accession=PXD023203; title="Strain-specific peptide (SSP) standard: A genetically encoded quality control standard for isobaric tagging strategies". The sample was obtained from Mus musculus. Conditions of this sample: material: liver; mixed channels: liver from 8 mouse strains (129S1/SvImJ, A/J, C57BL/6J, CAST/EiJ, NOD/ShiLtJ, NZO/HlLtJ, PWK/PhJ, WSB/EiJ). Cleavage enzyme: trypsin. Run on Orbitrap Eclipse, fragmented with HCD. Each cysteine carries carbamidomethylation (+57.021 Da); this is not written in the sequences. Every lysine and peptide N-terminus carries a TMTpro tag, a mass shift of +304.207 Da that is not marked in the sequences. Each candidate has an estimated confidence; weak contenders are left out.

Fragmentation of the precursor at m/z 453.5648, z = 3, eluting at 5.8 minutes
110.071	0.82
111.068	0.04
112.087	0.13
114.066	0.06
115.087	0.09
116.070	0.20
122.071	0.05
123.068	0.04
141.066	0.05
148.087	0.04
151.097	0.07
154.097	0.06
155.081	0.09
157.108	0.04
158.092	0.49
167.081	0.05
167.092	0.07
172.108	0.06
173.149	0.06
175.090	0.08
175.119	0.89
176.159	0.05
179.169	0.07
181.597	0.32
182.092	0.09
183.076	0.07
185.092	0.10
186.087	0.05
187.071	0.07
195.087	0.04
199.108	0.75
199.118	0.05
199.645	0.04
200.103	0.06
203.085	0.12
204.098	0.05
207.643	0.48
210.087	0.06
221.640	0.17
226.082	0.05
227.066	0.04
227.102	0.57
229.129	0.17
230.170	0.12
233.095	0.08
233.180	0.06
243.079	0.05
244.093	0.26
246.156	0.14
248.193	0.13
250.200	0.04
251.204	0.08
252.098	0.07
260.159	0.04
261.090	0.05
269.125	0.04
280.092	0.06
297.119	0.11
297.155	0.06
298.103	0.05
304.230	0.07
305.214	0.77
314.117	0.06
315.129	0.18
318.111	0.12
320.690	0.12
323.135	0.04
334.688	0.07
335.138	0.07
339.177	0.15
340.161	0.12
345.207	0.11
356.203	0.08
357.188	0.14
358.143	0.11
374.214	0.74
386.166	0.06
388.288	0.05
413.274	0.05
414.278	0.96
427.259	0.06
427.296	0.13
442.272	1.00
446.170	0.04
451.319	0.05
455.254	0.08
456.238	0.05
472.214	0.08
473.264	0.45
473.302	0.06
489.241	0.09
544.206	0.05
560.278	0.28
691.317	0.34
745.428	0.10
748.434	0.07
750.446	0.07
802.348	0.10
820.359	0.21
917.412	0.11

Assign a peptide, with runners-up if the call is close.
HPEMADQAR (prob. 99%)

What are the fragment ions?
175.119 y1 +R, 246.156 y2 +A, 374.214 y3 +Q, 489.241 y4 +D, 560.278 y5 +A, 691.317 y6 +M, 820.359 y7 +E, 917.412 y8 +P, 442.272 b1 +H, 221.640 b1 2+, 334.688 b3 2+ +PE, 157.108 y1-H2O, 158.092 y1-NH3, 229.129 y2-NH3, 356.203 y3-H2O, 357.188 y3-NH3, 472.214 y4-NH3, 802.348 y7-H2O, 414.278 a1, 172.108 int QA-CO, 175.090 int MA-CO, 187.071 int AD, 199.108 int PE-CO, 200.103 int QA, 203.085 int MA, 227.102 int PE, 233.095 int EM-CO, 243.079 int EM-H2O, 244.093 int DQ, 261.090 int EM, 315.129 int ADQ, 318.111 int MAD, 358.143 int PEM, 386.166 int ADQA, 446.170 int MADQ, 544.206 int PEMAD, 110.071 imm H, 112.087 imm R-NH3, 305.214 intact tag

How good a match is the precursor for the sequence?
The computed m/z is 453.5651; the error is therefore -0.6 ppm.

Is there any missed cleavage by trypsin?
There are none.